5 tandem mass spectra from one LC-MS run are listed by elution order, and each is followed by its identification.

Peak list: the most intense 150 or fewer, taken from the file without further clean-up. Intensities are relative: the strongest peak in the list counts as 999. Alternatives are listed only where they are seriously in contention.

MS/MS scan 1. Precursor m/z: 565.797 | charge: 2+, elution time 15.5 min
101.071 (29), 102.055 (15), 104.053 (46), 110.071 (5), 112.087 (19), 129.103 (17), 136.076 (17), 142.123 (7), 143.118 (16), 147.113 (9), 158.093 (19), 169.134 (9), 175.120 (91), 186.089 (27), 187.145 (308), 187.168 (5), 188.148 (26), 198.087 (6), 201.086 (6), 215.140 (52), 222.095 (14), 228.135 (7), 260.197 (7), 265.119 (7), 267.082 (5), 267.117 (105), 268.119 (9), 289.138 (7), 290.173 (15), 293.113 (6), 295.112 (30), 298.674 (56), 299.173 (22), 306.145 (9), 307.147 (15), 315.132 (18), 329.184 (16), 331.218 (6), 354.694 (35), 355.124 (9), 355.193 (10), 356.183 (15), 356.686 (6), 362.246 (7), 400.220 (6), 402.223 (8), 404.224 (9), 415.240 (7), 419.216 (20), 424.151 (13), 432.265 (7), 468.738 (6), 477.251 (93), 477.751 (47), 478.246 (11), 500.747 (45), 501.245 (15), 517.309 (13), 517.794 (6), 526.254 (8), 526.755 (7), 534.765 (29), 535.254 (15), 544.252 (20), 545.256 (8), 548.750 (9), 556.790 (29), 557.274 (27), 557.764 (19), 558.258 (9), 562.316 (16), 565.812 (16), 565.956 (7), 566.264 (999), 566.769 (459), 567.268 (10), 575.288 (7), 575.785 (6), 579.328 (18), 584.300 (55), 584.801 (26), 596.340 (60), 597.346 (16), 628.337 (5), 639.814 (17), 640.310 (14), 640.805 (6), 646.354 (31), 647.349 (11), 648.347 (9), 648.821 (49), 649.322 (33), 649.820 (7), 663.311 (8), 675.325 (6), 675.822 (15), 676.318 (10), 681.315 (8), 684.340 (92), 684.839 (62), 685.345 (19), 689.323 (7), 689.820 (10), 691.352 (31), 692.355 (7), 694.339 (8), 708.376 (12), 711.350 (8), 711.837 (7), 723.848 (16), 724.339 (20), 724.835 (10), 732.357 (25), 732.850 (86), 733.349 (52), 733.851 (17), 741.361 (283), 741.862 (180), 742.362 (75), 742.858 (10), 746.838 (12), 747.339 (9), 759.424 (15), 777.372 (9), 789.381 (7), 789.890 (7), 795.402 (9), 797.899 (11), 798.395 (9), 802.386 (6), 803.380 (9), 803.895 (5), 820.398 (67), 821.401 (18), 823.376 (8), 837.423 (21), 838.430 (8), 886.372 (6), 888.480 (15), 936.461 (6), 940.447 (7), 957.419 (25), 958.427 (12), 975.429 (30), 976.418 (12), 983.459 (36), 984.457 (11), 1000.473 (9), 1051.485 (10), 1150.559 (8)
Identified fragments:
175.120: y1
646.354: y5
101.071: a1
556.790: precursor-H2O++
557.274: precursor-NH3++
837.423: b7-H2O
158.093: y1-NH3
112.087: imm. R-NH3
888.480: y7
102.055: imm. E
759.424: y6
517.309: y4
355.124: b3-NH3
404.224: y3
838.430: b7-H2O 13C
628.337: y5-H2O
Candidate sequences:
  QNEIEIQTR (0.90)
Mods: none; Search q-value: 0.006; Protein's organism: Nitratidesulfovibrio vulgaris; Residues whose order the peaks leave open: Q1-N2, Q7-T8
Probable second peptide in the scan: MYEEFTRR/2 at m/z 566.27, with b2 295.112, y2 331.218, b3 424.151, y3 432.265, y5 708.376, b7 957.419

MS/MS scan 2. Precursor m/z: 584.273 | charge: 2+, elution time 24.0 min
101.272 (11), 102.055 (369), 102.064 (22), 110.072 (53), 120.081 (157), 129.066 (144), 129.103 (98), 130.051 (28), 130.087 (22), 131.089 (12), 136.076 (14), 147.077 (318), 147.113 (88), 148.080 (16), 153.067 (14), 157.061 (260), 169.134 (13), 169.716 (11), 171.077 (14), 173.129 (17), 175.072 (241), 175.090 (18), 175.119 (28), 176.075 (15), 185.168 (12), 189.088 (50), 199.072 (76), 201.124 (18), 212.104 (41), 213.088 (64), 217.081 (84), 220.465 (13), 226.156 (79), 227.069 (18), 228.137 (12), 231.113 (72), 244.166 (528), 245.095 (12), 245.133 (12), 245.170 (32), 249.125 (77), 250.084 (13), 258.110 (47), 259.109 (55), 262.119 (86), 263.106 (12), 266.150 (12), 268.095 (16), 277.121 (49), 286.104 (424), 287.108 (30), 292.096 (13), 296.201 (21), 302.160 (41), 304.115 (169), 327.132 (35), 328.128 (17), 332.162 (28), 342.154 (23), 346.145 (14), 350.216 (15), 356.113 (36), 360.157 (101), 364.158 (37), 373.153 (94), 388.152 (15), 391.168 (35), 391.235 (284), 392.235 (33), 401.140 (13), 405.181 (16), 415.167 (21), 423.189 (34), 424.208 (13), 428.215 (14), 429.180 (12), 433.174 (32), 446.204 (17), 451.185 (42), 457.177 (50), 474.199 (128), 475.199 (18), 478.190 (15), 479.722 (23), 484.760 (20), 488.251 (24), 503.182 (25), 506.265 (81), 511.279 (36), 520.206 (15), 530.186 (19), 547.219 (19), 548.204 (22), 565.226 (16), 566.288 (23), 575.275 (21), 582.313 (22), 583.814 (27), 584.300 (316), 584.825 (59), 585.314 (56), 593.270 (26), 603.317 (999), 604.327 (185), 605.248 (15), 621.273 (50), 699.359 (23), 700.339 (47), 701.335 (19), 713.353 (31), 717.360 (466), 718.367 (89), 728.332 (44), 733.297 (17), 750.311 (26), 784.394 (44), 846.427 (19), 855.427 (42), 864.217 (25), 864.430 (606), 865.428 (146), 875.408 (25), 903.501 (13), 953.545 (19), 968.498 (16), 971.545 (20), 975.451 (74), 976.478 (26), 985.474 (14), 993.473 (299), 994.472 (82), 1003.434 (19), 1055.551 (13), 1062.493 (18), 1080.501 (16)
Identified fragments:
603.317: y5
864.430: y7
244.166: y2
717.360: y6
286.104: b3-H2O
102.055: imm. E
147.077: a2
993.473: y8
391.235: y3
157.061: b2-H2O
175.072: b2
304.115: b3
120.081: imm. F
865.428: y7 13C
474.199: internal-FNPD
360.157: internal-PDF
129.103: y1-H2O
718.367: y6 13C
147.113: y1
262.119: internal-FN
217.081: internal-SE
994.472: y8 13C
506.265: y4
226.156: y2-H2O
249.125: internal-EF-CO
199.072: internal-SE-H2O
213.088: internal-PD
259.109: internal-EF-H2O
189.088: internal-SE-CO
277.121: internal-EF
700.339: y6-NH3
451.185: b4
302.160: y5++
212.104: internal-NP
327.132: internal-NPD
423.189: a4
392.235: y3 13C
245.170: y2 13C
433.174: b4-H2O
287.108: b3-H2O 13C
488.251: y4-H2O
130.087: y1-NH3
548.204: b5-NH3
547.219: b5-H2O
1062.493: y9-H2O
475.199: internal-FNPD 13C
565.226: b5
148.080: a2 13C
1080.501: y9
176.075: b2 13C
424.208: y7-NH3++
263.106: internal-DF
Candidate sequences:
  SSEFNPDFPK (0.99)
Mods: none; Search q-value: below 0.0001; Protein's organism: Methanococcus maripaludis; Residues whose order the peaks leave open: none
Probable second peptide in the scan: LSIAAMAHAAGR/2 at m/z 584.82, with y1 175.119, b2 201.124, y5 511.279, y6 582.313, y7 713.353, y8 784.394, y9 855.427, y11 1055.551

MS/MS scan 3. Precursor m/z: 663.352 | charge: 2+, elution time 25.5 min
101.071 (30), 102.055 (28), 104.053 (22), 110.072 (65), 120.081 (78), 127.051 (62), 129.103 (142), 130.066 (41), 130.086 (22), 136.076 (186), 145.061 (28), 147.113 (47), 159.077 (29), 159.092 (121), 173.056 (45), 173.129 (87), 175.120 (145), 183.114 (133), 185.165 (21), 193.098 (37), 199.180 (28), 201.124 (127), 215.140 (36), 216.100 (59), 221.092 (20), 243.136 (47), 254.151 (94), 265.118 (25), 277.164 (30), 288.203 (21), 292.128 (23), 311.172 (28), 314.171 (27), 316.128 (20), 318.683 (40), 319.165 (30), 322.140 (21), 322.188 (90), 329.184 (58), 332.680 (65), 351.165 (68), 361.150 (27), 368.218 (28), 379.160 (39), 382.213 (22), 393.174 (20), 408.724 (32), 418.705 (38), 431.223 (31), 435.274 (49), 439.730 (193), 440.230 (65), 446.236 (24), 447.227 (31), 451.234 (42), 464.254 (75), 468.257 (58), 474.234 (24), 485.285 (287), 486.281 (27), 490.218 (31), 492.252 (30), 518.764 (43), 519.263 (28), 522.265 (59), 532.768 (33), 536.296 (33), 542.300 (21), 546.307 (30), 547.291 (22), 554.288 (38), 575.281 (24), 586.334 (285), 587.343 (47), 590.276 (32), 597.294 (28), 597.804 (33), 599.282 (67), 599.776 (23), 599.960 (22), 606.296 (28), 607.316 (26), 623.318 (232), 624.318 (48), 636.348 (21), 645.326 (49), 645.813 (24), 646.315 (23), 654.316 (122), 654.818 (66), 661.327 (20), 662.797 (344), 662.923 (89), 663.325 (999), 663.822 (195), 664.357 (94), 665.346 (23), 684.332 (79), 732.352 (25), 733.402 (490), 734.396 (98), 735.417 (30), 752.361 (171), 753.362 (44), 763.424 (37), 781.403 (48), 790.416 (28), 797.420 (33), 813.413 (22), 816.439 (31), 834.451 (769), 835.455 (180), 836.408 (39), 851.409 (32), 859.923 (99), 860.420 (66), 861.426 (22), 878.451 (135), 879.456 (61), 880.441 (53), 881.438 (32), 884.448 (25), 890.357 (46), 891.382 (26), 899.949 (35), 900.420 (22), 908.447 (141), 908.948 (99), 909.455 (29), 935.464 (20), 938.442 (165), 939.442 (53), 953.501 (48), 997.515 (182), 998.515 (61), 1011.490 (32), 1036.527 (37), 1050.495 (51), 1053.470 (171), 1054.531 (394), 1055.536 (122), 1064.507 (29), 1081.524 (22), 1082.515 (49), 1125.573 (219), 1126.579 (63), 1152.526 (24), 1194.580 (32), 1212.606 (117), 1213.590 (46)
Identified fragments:
834.451: y7
733.402: y6
1054.531: y9
485.285: y4
586.334: y5
1125.573: y10
136.076: imm. Y
997.515: y8
835.455: y7 13C
175.120: y1
183.114: b2-H2O
201.124: b2
1055.536: y9 13C
1212.606: y11
254.151: b3-H2O
173.129: a2
120.081: imm. F
464.254: a5
1126.579: y10 13C
998.515: y8 13C
216.100: internal-SAG
329.184: b4
468.257: y4-NH3
518.764: y9-H2O++
379.160: internal-SAGY
554.288: y10-H2O++
1036.527: y9-H2O
193.098: internal-GY-CO
597.804: y11-H2O++
408.724: y7-H2O++
816.439: y7-H2O
447.227: internal-TFTP
492.252: b5
159.077: internal-SA
311.172: b4-H2O
519.263: y9-H2O++ 13C
265.118: internal-YT
575.281: b6-H2O
474.234: b5-H2O
292.128: internal-AGY
322.140: internal-GYT
221.092: internal-GY
Candidate sequences:
  LSAGYTFTPNVR (0.99)
Mods: none; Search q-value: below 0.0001; Protein's organism: Nitratidesulfovibrio vulgaris; Residues whose order the peaks leave open: P9-V11
Probable second peptide in the scan: GDPPRGQQVDWETAEFR/3 at m/z 663.32, with b2 173.056, y2 322.188, y3 451.234, y5 623.318, y6 752.361, b8 836.408, y7 938.442, b10 1050.495, y8 1053.470

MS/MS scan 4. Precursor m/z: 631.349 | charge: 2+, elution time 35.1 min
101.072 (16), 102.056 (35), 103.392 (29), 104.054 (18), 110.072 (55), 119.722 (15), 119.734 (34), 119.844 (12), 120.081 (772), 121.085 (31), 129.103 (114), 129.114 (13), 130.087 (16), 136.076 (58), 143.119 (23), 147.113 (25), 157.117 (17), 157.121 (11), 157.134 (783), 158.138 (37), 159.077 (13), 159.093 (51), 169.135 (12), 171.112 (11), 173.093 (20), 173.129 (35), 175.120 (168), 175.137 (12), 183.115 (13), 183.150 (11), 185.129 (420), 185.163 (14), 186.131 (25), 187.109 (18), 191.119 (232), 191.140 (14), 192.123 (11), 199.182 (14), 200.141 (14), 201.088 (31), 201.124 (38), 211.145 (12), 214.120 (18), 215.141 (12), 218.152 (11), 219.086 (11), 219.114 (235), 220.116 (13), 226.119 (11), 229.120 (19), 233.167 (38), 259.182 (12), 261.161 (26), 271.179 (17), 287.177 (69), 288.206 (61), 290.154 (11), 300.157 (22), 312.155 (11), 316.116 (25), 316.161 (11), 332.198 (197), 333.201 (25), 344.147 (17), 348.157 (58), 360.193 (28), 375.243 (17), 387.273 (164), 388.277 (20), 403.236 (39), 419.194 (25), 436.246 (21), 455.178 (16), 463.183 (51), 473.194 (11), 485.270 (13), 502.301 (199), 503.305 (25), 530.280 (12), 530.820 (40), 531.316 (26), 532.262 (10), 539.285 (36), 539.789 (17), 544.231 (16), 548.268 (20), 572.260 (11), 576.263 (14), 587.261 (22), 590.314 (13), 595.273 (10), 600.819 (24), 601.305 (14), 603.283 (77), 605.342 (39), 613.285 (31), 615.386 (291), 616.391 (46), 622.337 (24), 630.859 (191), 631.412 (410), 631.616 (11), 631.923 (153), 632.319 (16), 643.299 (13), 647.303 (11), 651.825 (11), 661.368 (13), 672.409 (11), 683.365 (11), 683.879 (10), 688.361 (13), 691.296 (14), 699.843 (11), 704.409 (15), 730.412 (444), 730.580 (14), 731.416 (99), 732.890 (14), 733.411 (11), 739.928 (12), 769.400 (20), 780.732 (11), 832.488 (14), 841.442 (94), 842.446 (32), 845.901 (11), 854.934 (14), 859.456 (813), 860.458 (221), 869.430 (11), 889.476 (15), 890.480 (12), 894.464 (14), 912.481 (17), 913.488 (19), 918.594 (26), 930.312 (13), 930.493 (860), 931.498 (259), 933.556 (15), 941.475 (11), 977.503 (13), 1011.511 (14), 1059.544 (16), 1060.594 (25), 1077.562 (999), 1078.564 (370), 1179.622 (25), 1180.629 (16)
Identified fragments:
1077.562: y9
930.493: y8
859.456: y7
157.134: a2
120.081: imm. F
730.412: y6
185.129: b2
1078.564: y9 13C
615.386: y5
931.498: y8 13C
219.114: internal-FA
191.119: internal-FA-CO
860.458: y7 13C
502.301: y4
332.198: b3
175.120: y1
387.273: y3
731.416: y6 13C
841.442: y7-H2O
288.206: y2
348.157: internal-FAE
463.183: internal-FAED
616.391: y5 13C
403.236: b4
201.124: internal-DI-CO
233.167: internal-IF-CO
158.138: a2 13C
539.285: y9++
102.056: imm. E
842.446: y7-H2O 13C
201.088: internal-AE
121.085: imm. F 13C
261.161: internal-IF
503.305: y4 13C
316.116: internal-AED
186.131: b2 13C
333.201: b3 13C
622.337: precursor-H2O++
173.093: internal-AE-CO
388.277: y3 13C
229.120: internal-DI
913.488: y8-H2O 13C
271.179: y2-NH3
375.243: a4
539.789: y9++ 13C
344.147: internal-DID
912.481: y8-H2O
1059.544: y9-H2O
485.270: y4-NH3
220.116: internal-FA 13C
129.114: imm. R
530.280: y9-H2O++
192.123: internal-FA-CO 13C
473.194: internal-EDID
647.303: b6
Candidate sequences:
  AIFAEDIDVLR (0.99)
Mods: none; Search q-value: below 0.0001; Protein's organism: Methanococcus maripaludis; Residues whose order the peaks leave open: A1-I2
Probable second peptide in the scan: LADEWVDMTKVGPLYR/3 at m/z 631.66, with b3 300.157, y5 605.342, y6 704.409, y8 933.556, y10 1179.622

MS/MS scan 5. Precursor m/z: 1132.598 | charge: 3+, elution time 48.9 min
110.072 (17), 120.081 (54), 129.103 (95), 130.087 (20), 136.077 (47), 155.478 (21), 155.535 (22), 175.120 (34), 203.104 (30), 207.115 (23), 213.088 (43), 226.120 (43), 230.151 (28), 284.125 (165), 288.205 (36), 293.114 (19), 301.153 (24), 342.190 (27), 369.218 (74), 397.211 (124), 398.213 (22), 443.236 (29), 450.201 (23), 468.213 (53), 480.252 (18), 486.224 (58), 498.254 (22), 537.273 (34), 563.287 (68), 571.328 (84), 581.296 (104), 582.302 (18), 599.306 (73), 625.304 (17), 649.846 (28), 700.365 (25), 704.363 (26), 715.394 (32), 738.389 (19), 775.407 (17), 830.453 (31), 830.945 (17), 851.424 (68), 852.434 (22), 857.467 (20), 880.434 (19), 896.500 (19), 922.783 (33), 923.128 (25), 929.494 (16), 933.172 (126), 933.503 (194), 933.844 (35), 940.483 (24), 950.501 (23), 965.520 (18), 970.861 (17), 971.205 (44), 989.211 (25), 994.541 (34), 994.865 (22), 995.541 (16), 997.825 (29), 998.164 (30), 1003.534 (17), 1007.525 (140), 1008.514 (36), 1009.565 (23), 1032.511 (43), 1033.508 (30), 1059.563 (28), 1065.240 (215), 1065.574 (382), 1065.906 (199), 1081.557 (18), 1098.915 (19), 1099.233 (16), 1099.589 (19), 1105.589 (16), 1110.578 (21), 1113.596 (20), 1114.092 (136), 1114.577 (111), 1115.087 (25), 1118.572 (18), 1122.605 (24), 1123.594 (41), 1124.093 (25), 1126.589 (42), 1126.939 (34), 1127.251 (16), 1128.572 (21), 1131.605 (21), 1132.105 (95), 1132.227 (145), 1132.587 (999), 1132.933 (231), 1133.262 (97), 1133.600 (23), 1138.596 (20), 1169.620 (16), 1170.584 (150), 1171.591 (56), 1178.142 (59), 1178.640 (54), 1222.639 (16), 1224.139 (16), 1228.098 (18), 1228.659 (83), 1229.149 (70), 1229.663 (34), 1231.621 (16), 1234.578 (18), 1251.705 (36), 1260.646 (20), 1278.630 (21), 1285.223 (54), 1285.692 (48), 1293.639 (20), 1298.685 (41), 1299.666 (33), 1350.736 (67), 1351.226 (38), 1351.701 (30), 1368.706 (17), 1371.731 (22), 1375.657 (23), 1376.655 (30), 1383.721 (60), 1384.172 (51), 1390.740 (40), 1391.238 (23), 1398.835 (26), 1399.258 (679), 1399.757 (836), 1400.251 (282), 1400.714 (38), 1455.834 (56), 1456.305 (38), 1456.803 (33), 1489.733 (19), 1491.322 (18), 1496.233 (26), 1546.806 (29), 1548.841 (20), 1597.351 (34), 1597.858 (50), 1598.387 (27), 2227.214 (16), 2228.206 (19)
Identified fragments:
1399.757: y24++ 13C
1399.258: y24++
1065.574: y28+++ 13C
1400.251: y24++ 13C2
1065.240: y28+++
1065.906: y28+++ 13C2
284.125: internal-PDA
1170.584: y10
1007.525: y9
1114.092: y19++
397.211: internal-PDAL
581.296: b6-H2O
571.328: internal-PMLTK
1228.659: y21++
599.306: b6
851.424: y7
1350.736: y23++
1178.142: y20++
486.224: b5
1171.591: y10 13C
1285.223: y22++
120.081: imm. F
1178.640: y20++ 13C
468.213: b5-H2O
1597.858: y28++ 13C
136.077: imm. Y
213.088: internal-PD
1126.589: precursor-H2O+++
1298.685: y11
1390.740: y24-NH3++
1351.226: y23++ 13C
288.205: y2
1597.351: y28++
175.120: y1
1126.939: precursor-NH3+++
830.453: y14++
203.104: b2
1546.806: y13
443.236: internal-PMLT
230.151: internal-TK
649.846: y11++
342.190: internal-LPM
704.363: y6
700.365: y12++
940.483: b9
950.501: y8
1391.238: y24-NH3++ 13C
398.213: internal-PDAL 13C
852.434: y7 13C
1548.841: y27++
2228.206: y19 13C
1491.322: y26++
582.302: b6-H2O 13C
625.304: internal-PDALPM
2227.214: y19
1105.589: y19-NH3++
1169.620: b11
Candidate sequences:
  TTPDALPMLTKPEVIELFTKYGVFSEAELR (0.90)
Mods: none; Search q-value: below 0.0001; Protein's organism: Nitratidesulfovibrio vulgaris; Residues whose order the peaks leave open: P12-E16, S25-E28

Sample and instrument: The study covers Nitratidesulfovibrio vulgaris str. Hildenborough and Methanococcus maripaludis S2. Experimental condition: material: whole cells; medium: CCMA medium, anaerobic, 37 °C; time: stationary phase. The digest was prepared with trypsin. How were the spectra acquired? On Orbitrap Exploris 480, using HCD.